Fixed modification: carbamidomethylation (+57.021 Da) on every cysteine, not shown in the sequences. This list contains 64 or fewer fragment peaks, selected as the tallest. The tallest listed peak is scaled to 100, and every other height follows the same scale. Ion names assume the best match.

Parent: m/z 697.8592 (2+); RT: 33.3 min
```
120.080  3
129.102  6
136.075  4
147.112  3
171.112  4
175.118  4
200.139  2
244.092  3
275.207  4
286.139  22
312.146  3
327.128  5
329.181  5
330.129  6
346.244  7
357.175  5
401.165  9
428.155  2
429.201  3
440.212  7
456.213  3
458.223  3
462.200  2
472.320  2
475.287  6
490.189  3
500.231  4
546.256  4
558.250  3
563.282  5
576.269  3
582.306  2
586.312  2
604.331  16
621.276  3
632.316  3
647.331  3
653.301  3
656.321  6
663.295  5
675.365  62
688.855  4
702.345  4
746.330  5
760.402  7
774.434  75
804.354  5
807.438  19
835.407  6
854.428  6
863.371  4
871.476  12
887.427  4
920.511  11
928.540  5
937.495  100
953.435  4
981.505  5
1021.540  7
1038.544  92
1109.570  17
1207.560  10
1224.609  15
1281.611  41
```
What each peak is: 147.112 -> y(1) | 275.207 -> y(2) | 346.244 -> y(3) | 475.287 -> y(4) | 604.331 -> y(5) | 675.365 -> y(6) | 774.434 -> y(7) | 937.495 -> y(8) | 1038.544 -> y(9) | 1109.570 -> y(10) | 1224.609 -> y(11) | 171.112 -> b(2) | 286.139 -> b(3) | 357.175 -> b(4) | 458.223 -> b(5) | 129.102 -> y(1)-H2O | 586.312 -> y(5)-H2O | 329.181 -> y(6)-H2O++ | 632.316 -> y(12)-H2O++ | 440.212 -> b(5)-H2O | 702.345 -> b(7)-H2O | 688.855 -> parent-H2O++ | 200.139 -> internal AK | 244.092 -> internal GDA | 330.129 -> internal AEE | 401.165 -> internal AEEA | 136.075 -> imm(Y)
Best match: LGDATYVAEEAKK
P(correct): 0.99
Theoretical neutral mass: 1393.7089 Da; Precursor error: -3.6 ppm; Measured neutral mass: 1393.704 Da; Residues the ladder does not order: L1-G2

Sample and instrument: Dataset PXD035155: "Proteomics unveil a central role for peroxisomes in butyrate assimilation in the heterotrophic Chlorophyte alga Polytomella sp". Source organism: Polytomella sp. SAG 198.80. Sample details: strain: SAG 198.80; material: cells; medium: HBP medium with butyrate (1 gC/L); time: exponential growth phase. The protease used was trypsin. Which instrument? Q Exactive HF.